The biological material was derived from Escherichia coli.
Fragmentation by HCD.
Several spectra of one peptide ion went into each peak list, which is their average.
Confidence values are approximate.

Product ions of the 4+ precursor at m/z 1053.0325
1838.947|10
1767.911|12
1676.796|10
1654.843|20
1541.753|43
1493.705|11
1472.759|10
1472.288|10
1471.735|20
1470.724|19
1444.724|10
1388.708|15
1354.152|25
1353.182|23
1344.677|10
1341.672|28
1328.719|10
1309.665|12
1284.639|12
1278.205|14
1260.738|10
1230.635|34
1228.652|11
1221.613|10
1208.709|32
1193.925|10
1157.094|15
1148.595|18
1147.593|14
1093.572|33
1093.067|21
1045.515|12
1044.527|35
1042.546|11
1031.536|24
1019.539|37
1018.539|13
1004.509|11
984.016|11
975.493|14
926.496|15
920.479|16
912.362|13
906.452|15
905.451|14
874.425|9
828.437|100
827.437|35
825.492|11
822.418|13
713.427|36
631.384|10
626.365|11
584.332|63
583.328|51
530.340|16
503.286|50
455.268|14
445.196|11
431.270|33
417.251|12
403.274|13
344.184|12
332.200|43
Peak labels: {"905.451": "y7", "1018.539": "y8 +L", "1147.593": "y9 +E", "1284.639": "y10 +H", "1341.672": "y11 +G", "1470.724": "y12 +E", "1541.753": "y13 +A", "1654.843": "y14 +I", "1767.911": "y15 +L", "1838.947": "y16 +A", "984.016": "y17(2+) +Q", "1093.067": "y19(2+) +FA", "1157.094": "y20(2+) +Q", "1230.635": "y21(2+) +F", "1309.665": "y23(2+) +SA", "1353.182": "y24(2+) +S", "1388.708": "y25(2+) +A", "332.200": "b3 +FAI", "431.270": "b4 +V", "530.340": "b5 +V", "631.384": "b6 +T", "975.493": "y17-17(2+)", "1148.595": "y20-17(2+)", "1221.613": "y21-18(2+)", "1344.677": "y24-17(2+)", "403.274": "a4", "906.452": "y7 iso1", "1093.572": "y19(2+) iso1", "1471.735": "y12 iso1", "1472.759": "y12 iso2"}
Leading candidate: FAIVVTGPAYGTQQASSAFQFAQALIAEGHELSSVFFYR (prob. 98%)
Molecular formula: C196H286N48O56
Calculated monoisotopic mass: 4208.1007 Da
Matched intensity: 43%
Order taken from the database: F1-I3, G7-Q14, S17-A18, F21-A22, S33-R39